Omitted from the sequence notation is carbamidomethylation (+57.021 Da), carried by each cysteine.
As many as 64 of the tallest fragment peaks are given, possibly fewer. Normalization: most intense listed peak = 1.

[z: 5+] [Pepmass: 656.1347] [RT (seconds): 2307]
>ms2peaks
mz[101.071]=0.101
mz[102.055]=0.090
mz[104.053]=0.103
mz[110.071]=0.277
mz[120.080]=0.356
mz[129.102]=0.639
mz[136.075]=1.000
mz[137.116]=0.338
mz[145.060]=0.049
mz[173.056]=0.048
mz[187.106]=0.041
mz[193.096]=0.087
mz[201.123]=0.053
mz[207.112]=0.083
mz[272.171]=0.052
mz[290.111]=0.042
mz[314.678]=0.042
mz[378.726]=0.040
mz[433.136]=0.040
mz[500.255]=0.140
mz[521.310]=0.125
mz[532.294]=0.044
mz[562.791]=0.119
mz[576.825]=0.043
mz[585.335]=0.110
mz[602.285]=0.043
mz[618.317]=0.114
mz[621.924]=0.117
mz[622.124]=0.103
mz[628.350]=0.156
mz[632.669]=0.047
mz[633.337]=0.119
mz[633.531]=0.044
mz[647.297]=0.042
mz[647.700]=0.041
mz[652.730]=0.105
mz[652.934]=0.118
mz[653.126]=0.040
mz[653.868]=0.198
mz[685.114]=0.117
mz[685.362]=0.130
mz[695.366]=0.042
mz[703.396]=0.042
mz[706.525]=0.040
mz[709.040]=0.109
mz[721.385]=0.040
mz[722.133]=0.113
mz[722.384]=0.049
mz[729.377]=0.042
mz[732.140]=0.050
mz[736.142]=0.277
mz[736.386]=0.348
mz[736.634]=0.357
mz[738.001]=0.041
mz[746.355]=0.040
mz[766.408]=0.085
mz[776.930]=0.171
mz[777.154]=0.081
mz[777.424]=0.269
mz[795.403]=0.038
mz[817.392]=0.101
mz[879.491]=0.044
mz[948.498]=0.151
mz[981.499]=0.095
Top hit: N(deam)GYGFINRNDTKEDVFVHQTAIKKNNPR [probable]
Formula: C143H222N44O45; Calculated monoisotopic mass: 3275.6436 Da; Precursor error: -2.0 ppm; Bonds covered: 11 of 27; Measured neutral mass: 3275.637 Da
Explained peaks: imm Q at 101.071, imm E at 102.055, imm H at 110.071, imm F at 120.080, imm Y at 136.075, a2+ at 145.060, b2+ at 173.056, y2+ at 272.171, y5++ at 314.678, y6++ at 378.726, y4+ at 500.255, y9++ at 521.310, y10-NH3++ at 576.825, y10++ at 585.335, y5+ at 628.350, y16+++ at 632.669, p-NH3^5 at 652.730, p-NH3^5 isotope at 652.934, y11++ at 653.868, y12++ at 703.396, y13++ at 776.930, y16++ at 948.498

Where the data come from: The material is from Homo sapiens. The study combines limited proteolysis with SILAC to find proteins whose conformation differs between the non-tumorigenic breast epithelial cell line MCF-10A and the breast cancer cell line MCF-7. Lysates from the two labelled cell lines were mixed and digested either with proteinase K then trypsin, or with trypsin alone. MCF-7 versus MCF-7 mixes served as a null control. Sample conditions: material: cell lysate; method: SILAC, Q Exactive; silac pair: MCF-10A vs MCF-7. The enzyme used for digestion was trypsin. The fragments were produced by HCD.